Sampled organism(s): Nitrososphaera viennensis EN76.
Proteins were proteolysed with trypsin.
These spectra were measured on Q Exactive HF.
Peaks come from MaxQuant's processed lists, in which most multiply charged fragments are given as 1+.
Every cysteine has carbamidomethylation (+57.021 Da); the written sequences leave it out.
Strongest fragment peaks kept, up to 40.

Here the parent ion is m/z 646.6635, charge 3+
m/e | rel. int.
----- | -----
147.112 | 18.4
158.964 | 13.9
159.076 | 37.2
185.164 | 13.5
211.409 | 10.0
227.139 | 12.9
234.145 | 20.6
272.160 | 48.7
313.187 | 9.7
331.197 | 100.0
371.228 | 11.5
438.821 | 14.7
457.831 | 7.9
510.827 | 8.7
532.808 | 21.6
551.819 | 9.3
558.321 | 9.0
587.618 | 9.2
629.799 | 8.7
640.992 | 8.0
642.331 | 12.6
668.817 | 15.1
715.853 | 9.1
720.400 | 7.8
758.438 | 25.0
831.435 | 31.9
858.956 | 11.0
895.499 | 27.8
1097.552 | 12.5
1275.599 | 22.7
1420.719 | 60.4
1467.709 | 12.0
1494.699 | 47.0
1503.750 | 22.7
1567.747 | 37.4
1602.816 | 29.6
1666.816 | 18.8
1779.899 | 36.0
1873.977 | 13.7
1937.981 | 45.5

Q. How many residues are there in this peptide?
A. 18 residues.

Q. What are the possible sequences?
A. SALVM[+15.9949]HSVSDHSLNIPSK
Estimated confidence: 99%

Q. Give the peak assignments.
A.
* 147.11 = y1
* 234.15 = y2
* 331.20 = y3
* 558.32 = y5
* 758.44 = y7
* 895.50 = y8
* 1097.55 = y10
* 642.33 = y12++
* 1420.72 = y13
* 1567.75 = y14
* 1666.82 = y15
* 1779.90 = y16
* 159.08 = b2
* 272.16 = b3
* 371.23 = b4
* 1494.70 = b14
* 313.19 = y3-H2O
* 1503.75 = y14-CH4SO
* 1602.82 = y15-CH4SO
* 640.99 = parent-NH3+++
* 1937.98 = parent

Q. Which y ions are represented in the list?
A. y1, y2, y3, y5, y7, y8, y10, y12, y13, y14, y15 and y16.